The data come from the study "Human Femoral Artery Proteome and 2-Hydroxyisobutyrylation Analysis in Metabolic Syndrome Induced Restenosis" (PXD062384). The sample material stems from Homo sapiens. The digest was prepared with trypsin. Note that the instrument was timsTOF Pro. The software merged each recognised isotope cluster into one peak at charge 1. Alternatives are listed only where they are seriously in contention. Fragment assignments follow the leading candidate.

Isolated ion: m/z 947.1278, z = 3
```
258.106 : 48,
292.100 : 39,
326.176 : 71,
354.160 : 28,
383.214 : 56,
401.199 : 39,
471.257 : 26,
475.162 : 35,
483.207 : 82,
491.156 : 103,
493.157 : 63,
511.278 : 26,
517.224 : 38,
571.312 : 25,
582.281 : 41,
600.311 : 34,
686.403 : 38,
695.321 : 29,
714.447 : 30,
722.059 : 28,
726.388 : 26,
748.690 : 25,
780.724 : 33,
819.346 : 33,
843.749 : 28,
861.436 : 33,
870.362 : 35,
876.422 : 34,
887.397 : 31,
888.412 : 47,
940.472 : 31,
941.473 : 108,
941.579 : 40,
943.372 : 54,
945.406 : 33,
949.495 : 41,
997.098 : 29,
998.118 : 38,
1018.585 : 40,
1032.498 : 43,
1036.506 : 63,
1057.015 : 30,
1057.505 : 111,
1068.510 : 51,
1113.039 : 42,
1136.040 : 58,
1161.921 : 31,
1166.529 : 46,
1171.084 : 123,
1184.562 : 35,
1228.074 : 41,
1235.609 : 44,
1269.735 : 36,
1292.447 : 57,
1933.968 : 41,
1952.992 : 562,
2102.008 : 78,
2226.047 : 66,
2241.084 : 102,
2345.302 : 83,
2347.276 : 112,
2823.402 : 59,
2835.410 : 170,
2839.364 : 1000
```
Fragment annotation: 1184.56: y9 | 1952.99: y17 | 1057.02: y18^2 | 2241.08: y19 | 861.44: y22^3 | 258.11: b2 | 887.40: b7 | 483.21: b4-NH3 | 582.28: b5-NH3 | 870.36: b7-NH3 | 2839.36: p
Peptide candidates:
1. QELEVQC(+57.02)PPGVTIGFVAEHWNLC(+57.02)R | 60%
2. none of these | 40%